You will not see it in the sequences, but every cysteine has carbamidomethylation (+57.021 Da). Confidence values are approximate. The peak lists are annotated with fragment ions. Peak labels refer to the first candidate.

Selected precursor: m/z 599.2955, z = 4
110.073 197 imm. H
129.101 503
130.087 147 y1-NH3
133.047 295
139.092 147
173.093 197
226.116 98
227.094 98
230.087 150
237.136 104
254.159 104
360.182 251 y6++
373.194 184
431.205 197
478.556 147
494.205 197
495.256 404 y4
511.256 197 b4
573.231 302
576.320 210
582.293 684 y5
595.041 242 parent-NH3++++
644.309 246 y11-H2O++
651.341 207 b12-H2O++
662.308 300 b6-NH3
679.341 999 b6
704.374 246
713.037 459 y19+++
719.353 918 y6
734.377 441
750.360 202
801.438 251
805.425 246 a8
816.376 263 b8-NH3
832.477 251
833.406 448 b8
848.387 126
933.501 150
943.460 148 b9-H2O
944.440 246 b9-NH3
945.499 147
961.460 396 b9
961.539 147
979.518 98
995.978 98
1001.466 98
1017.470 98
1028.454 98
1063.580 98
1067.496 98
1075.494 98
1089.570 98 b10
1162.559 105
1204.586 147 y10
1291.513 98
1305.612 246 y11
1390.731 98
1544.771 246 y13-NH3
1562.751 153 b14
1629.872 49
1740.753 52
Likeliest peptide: CPPRPAPGQKTEDQIHSSFNK, probability 0.99
Mods: only the fixed ones; Calculated mass: 2393.1546 Da; Bonds covered: 11 of 20; Precursor neutral mass: 2393.153 Da

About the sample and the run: The sample was prepared from Cyprinus carpio. Protease used: trypsin. The instrument was TripleTOF 5600.